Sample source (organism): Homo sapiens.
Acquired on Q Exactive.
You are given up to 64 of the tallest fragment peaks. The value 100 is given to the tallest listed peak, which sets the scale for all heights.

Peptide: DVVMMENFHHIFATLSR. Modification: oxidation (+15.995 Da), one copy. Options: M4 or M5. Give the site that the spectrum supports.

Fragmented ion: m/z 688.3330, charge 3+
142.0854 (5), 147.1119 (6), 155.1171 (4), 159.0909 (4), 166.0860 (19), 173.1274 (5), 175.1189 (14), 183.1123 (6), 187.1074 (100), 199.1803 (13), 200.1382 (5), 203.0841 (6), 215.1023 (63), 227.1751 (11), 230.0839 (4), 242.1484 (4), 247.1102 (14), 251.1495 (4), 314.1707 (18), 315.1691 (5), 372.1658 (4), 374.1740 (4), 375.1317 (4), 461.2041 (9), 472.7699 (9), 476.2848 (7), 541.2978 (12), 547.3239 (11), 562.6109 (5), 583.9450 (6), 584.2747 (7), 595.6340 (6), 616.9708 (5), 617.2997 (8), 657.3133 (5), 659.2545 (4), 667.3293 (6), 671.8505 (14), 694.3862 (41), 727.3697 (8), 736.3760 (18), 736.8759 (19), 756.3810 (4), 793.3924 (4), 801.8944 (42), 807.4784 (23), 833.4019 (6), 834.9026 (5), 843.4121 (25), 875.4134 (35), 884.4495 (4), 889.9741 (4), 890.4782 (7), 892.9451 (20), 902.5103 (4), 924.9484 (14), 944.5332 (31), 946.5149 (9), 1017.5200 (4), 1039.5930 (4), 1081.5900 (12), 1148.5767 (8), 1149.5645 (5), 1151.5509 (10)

The location is M4: DVVM(+15.99)MENFHHIFATLSR. Placement on M4 fits b4 at 461.2041 and y13²⁺ at 801.8944; placement on M5 does not.

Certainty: 98%
Peak identities:
* 187.1074 = a2
* 215.1023 = b2
* 801.8944 = y13²⁺
* 694.3862 = y6
* 875.4134 = y14²⁺
* 944.5332 = y8
* 843.4121 = y14-CH4SO²⁺
* 807.4784 = y7
* 892.9451 = y15-CH4SO²⁺
* 736.8759 = y12²⁺ isotope
* 314.1707 = b3
* 736.3760 = y12²⁺
* 247.1102 = int(VM(+15.99))
* 671.8505 = y11²⁺
* 175.1189 = y1
* 924.9484 = y15²⁺
* 1081.5900 = y9
* 541.2978 = y9²⁺
* 547.3239 = y5
* 472.7699 = y8²⁺
* 461.2041 = b4
* 617.2997 = y15³⁺ isotope
* 727.3697 = y12-H2O²⁺
* 476.2848 = y4
* 584.2747 = y14³⁺ isotope
* 583.9450 = y14³⁺
* 616.9708 = y15³⁺
* 315.1691 = b3 isotope
* 251.1495 = int(HI)
* 375.1317 = int(MEN)